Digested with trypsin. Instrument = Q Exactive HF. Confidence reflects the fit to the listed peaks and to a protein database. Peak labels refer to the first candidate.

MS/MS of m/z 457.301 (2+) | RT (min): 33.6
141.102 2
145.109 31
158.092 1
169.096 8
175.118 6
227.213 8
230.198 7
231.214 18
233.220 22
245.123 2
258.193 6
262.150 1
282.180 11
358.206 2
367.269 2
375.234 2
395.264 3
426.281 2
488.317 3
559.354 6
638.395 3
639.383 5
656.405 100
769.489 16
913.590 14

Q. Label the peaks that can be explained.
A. 175.118 [y1 +R], 262.150 [y2 +S], 375.234 [y3 +I], 488.317 [y4 +I], 559.354 [y5 +A], 656.405 [y6 +P], 258.193 [b1 +(itraq4)-I], 426.281 [b3 +PA], 158.092 [y1-NH3], 245.123 [y2-NH3], 358.206 [y3-NH3], 638.395 [y6-H2O], 639.383 [y6-NH3], 230.198 [a1], 913.590 [precursor], 141.102 [PA-CO internal], 169.096 [PA internal], 282.180 [PAI internal], 395.264 [PAII internal], 145.109 [cleaved tag]

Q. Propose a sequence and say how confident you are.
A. (itraq4)-IPAIISR, probability 99%

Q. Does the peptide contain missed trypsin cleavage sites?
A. Zero.

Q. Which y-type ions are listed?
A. y1, y2, y3, y4, y5 and y6.

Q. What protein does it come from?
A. Alanine aminotransferase 2 (TRITD_2Bv1G065220, A0A9R1PHY3, Triticum turgidum), residues 524 to 530 (not unique: other genes encoding it, 10).

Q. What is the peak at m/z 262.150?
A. m/z 262.150 is assigned as y2, that is, the last 2 residues (SR), charge 1+.